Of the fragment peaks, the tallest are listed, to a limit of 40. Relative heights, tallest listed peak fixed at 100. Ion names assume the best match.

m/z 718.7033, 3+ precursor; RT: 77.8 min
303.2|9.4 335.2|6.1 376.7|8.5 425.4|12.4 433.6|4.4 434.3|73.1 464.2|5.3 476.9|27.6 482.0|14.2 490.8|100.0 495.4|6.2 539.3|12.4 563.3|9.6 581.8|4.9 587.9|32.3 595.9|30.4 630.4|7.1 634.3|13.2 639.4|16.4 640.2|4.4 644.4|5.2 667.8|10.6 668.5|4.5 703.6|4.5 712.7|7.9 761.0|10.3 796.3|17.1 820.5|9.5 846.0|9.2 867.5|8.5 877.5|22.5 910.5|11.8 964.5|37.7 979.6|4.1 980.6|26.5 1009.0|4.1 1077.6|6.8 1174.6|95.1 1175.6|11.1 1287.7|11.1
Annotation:
335.2,y2
464.2,y3
563.3,y4
634.3,y5
820.5,y6
877.5,y7
964.5,y8
1174.6,y10
587.9,y10 2+
1287.7,y11
644.4,y11 2+
1009.0,y15 2+
495.4,b2
376.7,b4 2+
867.5,b5
434.3,b5 2+
980.6,b6
490.8,b6 2+
595.9,b8 2+
639.4,b9 2+
761.0,b11 2+
796.3,b12 2+
846.0,b13 2+
910.5,b14 2+
425.4,b5-H2O 2+
630.4,b9-H2O 2+
539.3,y9 2+ or b7 2+
1175.6,y10 isotope
Possible sequences:
- HK(tmt)QEDIPISGWAVEC(cam)R 0.99
Calculated monoisotopic mass: 2153.0891 Da
Mass error: -0.5 ppm
Matched intensity: 86%
Bond coverage: 12 of 15
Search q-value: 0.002
Residues whose order the peaks leave open: Q3-E4, P7-I8, C15-R16

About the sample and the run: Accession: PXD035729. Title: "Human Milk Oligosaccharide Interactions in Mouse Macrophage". Taxon: Mus musculus. Conditions of this sample: strain: RAW 264.7; material: macrophage cells; extract: streptavidin enrichment of probe-crosslinked proteins. Protease for the digest: trypsin. Precursors were fragmented using CID. The fragment scans are low resolution (about ±0.5 m/z).